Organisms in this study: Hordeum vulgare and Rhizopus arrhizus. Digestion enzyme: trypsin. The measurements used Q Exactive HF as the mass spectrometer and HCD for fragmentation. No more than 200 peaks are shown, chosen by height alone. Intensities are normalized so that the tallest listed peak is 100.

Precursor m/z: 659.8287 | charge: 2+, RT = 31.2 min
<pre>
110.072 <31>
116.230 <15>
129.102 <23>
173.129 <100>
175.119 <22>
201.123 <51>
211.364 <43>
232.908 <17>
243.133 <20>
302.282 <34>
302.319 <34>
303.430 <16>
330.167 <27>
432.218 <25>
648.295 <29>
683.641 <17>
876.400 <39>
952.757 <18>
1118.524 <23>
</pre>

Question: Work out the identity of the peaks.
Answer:
175.119: y1 +R
432.218: y4 +AEG
648.295: y6 +TD
876.400: y8 +LD
1118.524: y10 +EI
201.123: b2 +SI
330.167: b3 +E
173.129: a2
243.133: IE internal

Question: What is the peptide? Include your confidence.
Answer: SIEILDTDAEGR 0.99

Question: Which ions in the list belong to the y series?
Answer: y1, y4, y6, y8 and y10.

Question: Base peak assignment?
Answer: m/z 173.129 is assigned as a2, that is, the first 2 residues (SI), charge 1+, minus CO.

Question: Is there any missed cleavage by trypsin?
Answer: No missed cleavages.